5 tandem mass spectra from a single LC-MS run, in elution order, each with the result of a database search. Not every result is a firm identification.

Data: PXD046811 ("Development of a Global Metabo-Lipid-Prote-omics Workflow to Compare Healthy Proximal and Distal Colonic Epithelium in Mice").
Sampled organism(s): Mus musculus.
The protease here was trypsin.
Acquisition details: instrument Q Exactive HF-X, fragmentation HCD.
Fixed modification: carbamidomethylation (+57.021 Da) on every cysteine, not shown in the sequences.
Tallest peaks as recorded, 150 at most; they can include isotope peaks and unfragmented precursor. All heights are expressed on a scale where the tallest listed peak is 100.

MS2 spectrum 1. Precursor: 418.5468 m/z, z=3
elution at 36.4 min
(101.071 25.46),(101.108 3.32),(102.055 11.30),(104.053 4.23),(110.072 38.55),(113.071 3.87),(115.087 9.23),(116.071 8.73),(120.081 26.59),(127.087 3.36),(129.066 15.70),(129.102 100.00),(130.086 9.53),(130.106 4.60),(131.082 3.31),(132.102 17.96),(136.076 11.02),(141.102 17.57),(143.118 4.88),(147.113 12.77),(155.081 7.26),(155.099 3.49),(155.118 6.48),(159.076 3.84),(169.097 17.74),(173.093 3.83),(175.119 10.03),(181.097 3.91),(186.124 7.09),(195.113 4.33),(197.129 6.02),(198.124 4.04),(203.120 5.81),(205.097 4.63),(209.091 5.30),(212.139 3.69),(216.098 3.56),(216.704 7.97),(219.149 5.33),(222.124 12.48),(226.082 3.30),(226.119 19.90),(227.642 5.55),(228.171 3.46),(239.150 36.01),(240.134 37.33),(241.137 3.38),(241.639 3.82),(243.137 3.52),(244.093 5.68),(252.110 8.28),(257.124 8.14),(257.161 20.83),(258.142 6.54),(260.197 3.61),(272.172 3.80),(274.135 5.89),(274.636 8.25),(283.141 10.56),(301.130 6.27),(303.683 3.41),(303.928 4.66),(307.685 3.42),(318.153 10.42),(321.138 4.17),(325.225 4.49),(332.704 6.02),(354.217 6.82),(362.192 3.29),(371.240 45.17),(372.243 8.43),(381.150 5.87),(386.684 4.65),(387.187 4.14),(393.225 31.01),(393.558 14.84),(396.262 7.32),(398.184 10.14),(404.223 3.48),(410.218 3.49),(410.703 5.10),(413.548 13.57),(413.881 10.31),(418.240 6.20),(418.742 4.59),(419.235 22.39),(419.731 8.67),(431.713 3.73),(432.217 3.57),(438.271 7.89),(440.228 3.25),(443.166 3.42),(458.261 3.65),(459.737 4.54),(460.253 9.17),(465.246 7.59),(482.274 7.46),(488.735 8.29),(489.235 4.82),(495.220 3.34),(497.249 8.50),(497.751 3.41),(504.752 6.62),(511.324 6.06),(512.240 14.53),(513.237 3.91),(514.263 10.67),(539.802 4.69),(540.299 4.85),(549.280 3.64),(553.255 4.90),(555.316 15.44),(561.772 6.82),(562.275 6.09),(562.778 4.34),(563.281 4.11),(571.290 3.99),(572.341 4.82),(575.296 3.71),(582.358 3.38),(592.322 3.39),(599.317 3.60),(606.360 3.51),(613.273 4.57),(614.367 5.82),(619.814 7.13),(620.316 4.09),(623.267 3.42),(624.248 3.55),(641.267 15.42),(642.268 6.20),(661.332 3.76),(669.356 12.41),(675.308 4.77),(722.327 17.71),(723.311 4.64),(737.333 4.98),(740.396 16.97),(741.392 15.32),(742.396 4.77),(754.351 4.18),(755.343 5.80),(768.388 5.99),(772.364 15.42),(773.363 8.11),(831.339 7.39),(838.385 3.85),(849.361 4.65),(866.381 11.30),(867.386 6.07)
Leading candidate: KQPQPYHNEL
ID confidence: 99%
Calculated mass: 1252.6200 Da; Matched intensity: 34%; Measured neutral mass: 1252.619 Da; Order taken from the database: K1-Q2
Assignments:
mz,ion
132.102,y1 +L
512.240,y4 +HNE
675.308,y5 +Y
772.364,y6 +P
386.684,y6^2+
257.161,b2 +KQ
354.217,b3 +P
482.274,b4 +Q
241.639,b4^2+
440.228,b7^2+ +PYH
497.249,b8^2+ +N
561.772,b9^2+ +E
243.137,y2-H2O
495.220,y4-NH3
754.351,y6-H2O
755.343,y6-NH3
239.150,b2-H2O
240.134,b2-NH3
120.081,b2-H2O^2+
169.097,b3-NH3^2+
465.246,b4-NH3
431.713,b7-NH3^2+
488.735,b8-NH3^2+
553.255,b9-NH3^2+
101.108,a1
381.150,internal HNE
398.184,internal PYH
641.267,internal PYHNE
737.333,internal PQPYHN
101.071,Q immonium
102.055,E immonium
110.072,H immonium
136.076,Y immonium
241.137,b2-NH3 isotope
387.187,y6^2+ isotope
432.217,b7-NH3^2+ isotope
489.235,b8-NH3^2+ isotope
497.751,b8^2+ isotope
562.275,b9^2+ isotope
562.778,b9^2+ 2nd isotope
563.281,b9^2+ 3rd isotope
642.268,internal PYHNE isotope
773.363,y6 isotope

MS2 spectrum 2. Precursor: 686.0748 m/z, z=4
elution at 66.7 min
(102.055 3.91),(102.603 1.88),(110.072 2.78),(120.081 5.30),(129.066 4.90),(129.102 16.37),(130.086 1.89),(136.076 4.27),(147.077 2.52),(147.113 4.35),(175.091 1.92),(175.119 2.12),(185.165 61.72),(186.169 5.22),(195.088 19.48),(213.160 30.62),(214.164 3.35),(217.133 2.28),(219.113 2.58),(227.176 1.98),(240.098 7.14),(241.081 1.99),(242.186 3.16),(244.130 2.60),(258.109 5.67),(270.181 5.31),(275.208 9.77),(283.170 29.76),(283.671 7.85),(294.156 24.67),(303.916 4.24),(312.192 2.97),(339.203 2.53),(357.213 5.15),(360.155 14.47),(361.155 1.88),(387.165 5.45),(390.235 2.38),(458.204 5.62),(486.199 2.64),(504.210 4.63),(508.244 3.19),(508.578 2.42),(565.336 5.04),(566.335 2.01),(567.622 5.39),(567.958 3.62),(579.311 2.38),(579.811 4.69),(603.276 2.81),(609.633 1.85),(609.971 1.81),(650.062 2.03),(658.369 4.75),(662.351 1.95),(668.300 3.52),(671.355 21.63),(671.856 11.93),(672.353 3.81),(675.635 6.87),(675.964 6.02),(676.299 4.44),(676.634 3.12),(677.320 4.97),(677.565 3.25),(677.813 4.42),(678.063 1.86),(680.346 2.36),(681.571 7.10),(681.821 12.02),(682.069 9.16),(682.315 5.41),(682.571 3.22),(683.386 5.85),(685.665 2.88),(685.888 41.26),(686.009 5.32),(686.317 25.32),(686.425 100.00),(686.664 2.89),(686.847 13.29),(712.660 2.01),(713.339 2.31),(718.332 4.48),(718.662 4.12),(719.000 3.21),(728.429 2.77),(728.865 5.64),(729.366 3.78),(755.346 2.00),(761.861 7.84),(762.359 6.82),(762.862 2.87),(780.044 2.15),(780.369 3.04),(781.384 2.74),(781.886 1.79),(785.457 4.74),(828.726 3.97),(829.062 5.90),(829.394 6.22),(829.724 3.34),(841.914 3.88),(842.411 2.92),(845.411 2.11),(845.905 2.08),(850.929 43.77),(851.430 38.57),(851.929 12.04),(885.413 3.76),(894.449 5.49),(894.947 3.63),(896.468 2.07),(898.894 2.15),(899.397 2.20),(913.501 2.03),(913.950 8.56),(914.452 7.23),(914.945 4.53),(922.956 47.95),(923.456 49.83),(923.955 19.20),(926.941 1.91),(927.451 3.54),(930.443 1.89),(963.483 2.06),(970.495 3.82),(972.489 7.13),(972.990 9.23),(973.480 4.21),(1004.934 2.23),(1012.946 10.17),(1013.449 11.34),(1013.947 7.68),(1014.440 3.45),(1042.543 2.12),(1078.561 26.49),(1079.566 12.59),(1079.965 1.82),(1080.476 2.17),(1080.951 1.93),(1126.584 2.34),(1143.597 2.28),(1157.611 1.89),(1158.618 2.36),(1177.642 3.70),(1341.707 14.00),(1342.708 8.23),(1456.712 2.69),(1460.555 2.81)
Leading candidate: EQFALKPMNCPGHCLMFDHRPR
ID confidence: 90%
Calculated mass: 2740.2607 Da; Matched intensity: 20%; Measured neutral mass: 2740.270 Da; Order taken from the database: E1-Q2, F3-L5, P7-M8, N9-C10, G12-D18, H19-P21
Assignments:
mz,ion
175.119,y1 +R
565.336,y4 +HRP
283.170,y4^2+
713.339,y11^2+
761.861,y12^2+ +P
508.244,y12^3+
898.894,y14^2+ +NC
1012.946,y16^2+ +PM
675.635,y16^3+
718.332,y17^3+ +K
828.726,y20^3+ +FAL
258.109,b2 +EQ
662.351,y5-H2O
240.098,b2-H2O
241.081,b2-NH3
387.165,b3-H2O
458.204,b4-H2O
1079.965,b18-H2O^2+
102.055,a1
681.571,precursor-H2O^4+
681.821,precursor-NH3^4+
110.072,H immonium
120.081,F immonium
283.671,y4^2+ isotope
508.578,y12^3+ isotope
566.335,y4 isotope
675.964,y16^3+ isotope
676.299,y16^3+ 2nd isotope
676.634,y16^3+ 3rd isotope
682.069,precursor-NH3^4+ isotope
682.315,precursor-NH3^4+ 2nd isotope
682.571,precursor-NH3^4+ 3rd isotope
718.662,y17^3+ isotope
719.000,y17^3+ 2nd isotope
762.359,y12^2+ isotope
762.862,y12^2+ 2nd isotope
829.062,y20^3+ isotope
829.394,y20^3+ 2nd isotope
829.724,y20^3+ 3rd isotope
899.397,y14^2+ isotope
1013.449,y16^2+ isotope
1013.947,y16^2+ 2nd isotope
1014.440,y16^2+ 3rd isotope
1080.476,b18-H2O^2+ isotope

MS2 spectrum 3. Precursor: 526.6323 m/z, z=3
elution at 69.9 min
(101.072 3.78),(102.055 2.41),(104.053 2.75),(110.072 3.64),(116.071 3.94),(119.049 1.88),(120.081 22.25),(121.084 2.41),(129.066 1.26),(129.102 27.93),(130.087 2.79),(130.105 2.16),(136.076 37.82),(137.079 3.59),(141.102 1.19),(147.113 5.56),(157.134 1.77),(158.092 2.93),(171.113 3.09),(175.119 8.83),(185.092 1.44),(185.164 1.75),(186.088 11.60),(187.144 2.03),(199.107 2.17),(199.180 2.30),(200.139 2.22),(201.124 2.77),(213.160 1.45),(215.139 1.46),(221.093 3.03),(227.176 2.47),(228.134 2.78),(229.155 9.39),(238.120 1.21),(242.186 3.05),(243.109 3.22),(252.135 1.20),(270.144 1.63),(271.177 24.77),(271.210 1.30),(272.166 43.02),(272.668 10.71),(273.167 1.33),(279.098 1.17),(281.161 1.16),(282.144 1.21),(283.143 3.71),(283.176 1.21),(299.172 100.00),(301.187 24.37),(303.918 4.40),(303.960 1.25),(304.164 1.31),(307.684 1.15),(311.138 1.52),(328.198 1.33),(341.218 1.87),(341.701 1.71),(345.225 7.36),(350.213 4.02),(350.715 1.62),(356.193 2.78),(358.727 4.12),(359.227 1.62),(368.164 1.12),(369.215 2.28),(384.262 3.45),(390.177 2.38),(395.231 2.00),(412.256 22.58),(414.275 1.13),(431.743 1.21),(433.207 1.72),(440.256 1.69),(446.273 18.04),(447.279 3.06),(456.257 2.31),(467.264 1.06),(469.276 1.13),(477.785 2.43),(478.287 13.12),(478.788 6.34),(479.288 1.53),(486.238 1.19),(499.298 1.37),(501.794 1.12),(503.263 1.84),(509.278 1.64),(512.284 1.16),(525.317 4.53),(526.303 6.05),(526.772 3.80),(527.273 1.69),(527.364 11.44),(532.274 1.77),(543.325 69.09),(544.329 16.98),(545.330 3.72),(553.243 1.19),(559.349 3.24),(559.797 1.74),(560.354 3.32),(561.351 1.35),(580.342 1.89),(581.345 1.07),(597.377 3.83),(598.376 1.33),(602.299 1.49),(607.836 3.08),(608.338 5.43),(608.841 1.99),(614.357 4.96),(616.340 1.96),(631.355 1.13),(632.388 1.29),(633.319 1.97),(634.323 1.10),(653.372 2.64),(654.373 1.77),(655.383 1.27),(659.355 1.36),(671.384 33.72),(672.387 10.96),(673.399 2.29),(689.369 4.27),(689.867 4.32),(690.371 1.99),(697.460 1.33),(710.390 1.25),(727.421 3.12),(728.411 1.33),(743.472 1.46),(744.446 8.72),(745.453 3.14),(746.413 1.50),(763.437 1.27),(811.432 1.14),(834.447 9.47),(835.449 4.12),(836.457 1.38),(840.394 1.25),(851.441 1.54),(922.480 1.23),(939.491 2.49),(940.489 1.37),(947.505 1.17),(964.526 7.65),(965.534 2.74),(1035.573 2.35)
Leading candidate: LKINQFYGAPTAVR
ID confidence: 99%
Calculated mass: 1576.8726 Da; Matched intensity: 60%; Measured neutral mass: 1576.875 Da; Order taken from the database: L1-K2, I3-Q5, A12-V13
Assignments:
mz,ion
175.119,y1 +R
345.225,y3 +AV
446.273,y4 +T
543.325,y5 +P
272.166,y5^2+
614.357,y6 +A
307.684,y6^2+
671.384,y7 +G
834.447,y8 +Y
242.186,b2 +LK
597.377,b5 +INQ
744.446,b6 +F
964.526,b8 +YG
1035.573,b9 +A
158.092,y1-NH3
328.198,y3-NH3
299.172,y6-NH3^2+
653.372,y7-H2O
580.342,b5-NH3
727.421,b6-NH3
947.505,b8-NH3
509.278,b9-H2O^2+
129.066,internal GA
171.113,internal AV
199.107,internal PT
200.139,internal IN-CO
221.093,internal YG
228.134,internal IN
243.109,internal NQ
252.135,internal APT-H2O
270.144,internal APT
283.143,internal FY-CO
311.138,internal FY
356.193,internal INQ
369.215,internal PTAV
390.177,internal NQF
503.263,internal INQF
553.243,internal NQFY
101.072,Q immonium
120.081,F immonium
136.076,Y immonium
121.084,F immonium isotope
137.079,Y immonium isotope
272.668,y5^2+ isotope
273.167,y5^2+ 2nd isotope
447.279,y4 isotope
544.329,y5 isotope
545.330,y5 2nd isotope
581.345,b5-NH3 isotope
598.376,b5 isotope
654.373,y7-H2O isotope
672.387,y7 isotope
745.453,b6 isotope
835.449,y8 isotope
836.457,y8 2nd isotope
965.534,b8 isotope

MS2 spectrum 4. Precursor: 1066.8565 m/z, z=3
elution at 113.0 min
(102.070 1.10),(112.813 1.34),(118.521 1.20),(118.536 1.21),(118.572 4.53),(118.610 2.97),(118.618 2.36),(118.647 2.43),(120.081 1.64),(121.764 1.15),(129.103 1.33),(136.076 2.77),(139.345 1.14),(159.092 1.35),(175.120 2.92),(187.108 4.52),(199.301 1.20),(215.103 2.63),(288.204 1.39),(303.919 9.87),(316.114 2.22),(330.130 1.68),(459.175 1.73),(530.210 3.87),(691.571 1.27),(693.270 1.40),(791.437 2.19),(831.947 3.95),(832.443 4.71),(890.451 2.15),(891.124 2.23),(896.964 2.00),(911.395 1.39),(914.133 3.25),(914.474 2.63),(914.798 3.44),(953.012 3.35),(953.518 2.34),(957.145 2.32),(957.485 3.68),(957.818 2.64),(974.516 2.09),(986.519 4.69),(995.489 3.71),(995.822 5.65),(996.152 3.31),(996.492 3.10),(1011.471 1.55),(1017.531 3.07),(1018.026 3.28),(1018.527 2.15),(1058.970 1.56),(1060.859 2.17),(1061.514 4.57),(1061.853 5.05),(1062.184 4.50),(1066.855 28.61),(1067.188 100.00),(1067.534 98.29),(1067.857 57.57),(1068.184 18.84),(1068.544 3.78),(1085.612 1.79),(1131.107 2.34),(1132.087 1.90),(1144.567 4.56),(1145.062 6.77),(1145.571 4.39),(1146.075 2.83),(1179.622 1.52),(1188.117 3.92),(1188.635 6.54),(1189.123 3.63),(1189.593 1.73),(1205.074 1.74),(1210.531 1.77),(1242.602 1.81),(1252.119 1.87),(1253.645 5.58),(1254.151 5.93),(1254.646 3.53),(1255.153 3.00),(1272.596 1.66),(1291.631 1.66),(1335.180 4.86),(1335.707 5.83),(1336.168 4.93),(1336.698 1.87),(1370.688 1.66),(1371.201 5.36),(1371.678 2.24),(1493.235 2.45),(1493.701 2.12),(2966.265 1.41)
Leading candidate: DVDEAYMNKVELESRLEGLTDEINFLR
ID confidence: 99%
Calculated mass: 3197.5551 Da; Matched intensity: 41%; Measured neutral mass: 3197.548 Da; Order taken from the database: D1-V2, K9-V10, L12-E13, S14-E17, G18-D21, E22-F25
Assignments:
mz,ion
175.120,y1 +R
288.204,y2 +L
791.437,y6
831.947,y14^2+
953.012,y16^2+ +LE
1017.531,y17^2+ +E
1131.107,y19^2+ +KV
1188.117,y20^2+ +N
1253.645,y21^2+ +M
1335.180,y22^2+ +Y
1370.688,y23^2+ +A
995.489,y25^3+ +DE
215.103,b2 +DV
330.130,b3 +D
459.175,b4 +E
530.210,b5 +A
693.270,b6 +Y
1011.471,b17^2+
1179.622,y20-NH3^2+
187.108,a2
1060.859,precursor-H2O^3+
1066.855,precursor^3+
316.114,internal DEA
120.081,F immonium
136.076,Y immonium
832.443,y14^2+ isotope
953.518,y16^2+ isotope
995.822,y25^3+ isotope
996.152,y25^3+ 2nd isotope
996.492,y25^3+ 3rd isotope
1018.026,y17^2+ isotope
1018.527,y17^2+ 2nd isotope
1067.188,precursor^3+ isotope
1254.151,y21^2+ isotope
1254.646,y21^2+ 2nd isotope
1255.153,y21^2+ 3rd isotope

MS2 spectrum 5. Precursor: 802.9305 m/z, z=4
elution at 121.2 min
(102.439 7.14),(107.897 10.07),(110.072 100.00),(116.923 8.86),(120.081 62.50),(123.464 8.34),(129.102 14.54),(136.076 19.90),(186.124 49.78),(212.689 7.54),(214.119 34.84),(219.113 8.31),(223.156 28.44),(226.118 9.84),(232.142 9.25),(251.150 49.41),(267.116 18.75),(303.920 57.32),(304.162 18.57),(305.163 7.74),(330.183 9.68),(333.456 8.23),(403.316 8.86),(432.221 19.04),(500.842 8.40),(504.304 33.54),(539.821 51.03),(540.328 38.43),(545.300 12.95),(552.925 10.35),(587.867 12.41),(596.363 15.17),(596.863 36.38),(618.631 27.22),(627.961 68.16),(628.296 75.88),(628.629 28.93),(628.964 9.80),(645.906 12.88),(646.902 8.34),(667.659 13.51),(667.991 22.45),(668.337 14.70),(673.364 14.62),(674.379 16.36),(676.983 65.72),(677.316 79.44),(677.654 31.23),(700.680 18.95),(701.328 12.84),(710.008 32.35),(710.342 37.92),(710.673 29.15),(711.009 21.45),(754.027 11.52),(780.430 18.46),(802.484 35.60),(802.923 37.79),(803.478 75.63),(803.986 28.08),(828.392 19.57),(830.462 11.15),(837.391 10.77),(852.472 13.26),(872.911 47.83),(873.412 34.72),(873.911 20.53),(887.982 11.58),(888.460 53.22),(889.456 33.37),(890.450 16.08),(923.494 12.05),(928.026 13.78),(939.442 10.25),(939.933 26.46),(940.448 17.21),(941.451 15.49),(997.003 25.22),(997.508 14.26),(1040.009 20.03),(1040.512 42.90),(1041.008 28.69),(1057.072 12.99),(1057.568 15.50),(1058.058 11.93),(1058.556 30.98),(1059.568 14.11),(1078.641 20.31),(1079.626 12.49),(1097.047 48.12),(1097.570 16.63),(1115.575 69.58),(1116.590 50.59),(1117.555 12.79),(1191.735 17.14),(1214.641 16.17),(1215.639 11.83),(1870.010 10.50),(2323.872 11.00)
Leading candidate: no confident match
Measured neutral mass: 3207.693 Da